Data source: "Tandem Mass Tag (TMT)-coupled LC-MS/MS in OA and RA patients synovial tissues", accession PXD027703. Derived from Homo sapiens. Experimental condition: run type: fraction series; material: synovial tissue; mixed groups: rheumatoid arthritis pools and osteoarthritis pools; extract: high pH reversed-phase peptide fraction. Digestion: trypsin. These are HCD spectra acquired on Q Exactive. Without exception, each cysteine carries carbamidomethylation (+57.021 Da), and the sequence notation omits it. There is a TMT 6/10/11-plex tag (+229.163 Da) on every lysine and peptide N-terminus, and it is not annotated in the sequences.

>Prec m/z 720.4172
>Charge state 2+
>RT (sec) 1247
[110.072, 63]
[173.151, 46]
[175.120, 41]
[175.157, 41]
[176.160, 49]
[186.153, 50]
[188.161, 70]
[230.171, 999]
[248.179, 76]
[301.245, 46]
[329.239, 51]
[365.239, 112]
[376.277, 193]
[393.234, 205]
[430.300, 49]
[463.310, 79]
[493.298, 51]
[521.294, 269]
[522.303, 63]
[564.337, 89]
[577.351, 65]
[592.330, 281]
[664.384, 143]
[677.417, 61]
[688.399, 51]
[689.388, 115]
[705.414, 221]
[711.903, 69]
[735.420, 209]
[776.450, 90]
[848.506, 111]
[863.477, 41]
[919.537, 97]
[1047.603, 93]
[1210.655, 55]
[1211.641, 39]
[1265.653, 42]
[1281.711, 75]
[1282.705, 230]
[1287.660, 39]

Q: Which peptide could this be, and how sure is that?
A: YQAIASNSK
Confidence: 99%
Close rivals: n/a

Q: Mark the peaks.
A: y(1)+ 376.277 | y(2)+ 463.310 | y(3)+ 577.351 | y(4)+ 664.384 | y(5)+ 735.420 | y(6)+ 848.506 | y(7)+ 919.537 | y(8)+ 1047.603 | b(1)+ 393.234 | b(2)+ 521.294 | b(3)+ 592.330 | b(4)+ 705.414 | b(5)+ 776.450 | b(6)+ 863.477 | a(1)+ 365.239 | a(2)+ 493.298 | a(3)+ 564.337 | a(4)+ 677.417 | precursor-NH3++ 711.903 | cleaved tag 230.171